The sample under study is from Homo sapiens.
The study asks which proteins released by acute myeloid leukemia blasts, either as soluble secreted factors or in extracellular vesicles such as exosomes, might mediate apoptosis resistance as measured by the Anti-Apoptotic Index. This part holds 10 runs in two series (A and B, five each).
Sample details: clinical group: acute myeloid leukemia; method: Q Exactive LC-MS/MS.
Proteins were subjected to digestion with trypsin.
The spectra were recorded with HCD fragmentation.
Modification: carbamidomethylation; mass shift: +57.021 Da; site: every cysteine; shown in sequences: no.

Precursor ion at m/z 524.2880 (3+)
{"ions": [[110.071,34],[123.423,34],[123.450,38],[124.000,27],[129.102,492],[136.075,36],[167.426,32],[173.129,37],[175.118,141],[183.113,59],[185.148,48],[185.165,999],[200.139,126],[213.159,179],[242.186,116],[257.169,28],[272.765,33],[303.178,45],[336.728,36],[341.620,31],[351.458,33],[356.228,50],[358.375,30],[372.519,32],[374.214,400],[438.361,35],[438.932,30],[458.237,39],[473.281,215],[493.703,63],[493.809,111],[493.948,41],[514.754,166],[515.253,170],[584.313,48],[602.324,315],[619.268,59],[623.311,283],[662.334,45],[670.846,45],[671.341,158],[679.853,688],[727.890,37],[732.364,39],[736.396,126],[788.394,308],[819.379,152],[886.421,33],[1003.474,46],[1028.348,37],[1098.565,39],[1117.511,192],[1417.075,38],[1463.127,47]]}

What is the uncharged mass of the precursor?
The m/z less the proton mass (1.00728), all multiplied by 3, is 1569.842 Da.

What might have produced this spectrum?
{"VILKNSQGEEVAQR": "99%"}

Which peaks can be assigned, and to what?
175.12: y(1), 303.18: y(2), 374.21: y(3), 473.28: y(4), 602.32: y(5), 788.39: y(7), 1003.47: y(9), 1117.51: y(10), 623.31: y(11)++, 679.85: y(12)++, 736.40: y(13)++, 213.16: b(2), 584.31: y(5)-H2O, 670.85: y(12)-H2O++, 671.34: y(12)-NH3++, 185.17: a(2), 242.19: internal-LK, 356.23: internal-LKN, 458.24: internal-KNSQ

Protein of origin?
Lamin-B1 (LMNB1, P20700), residues 529 to 542.

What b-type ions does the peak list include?
b2.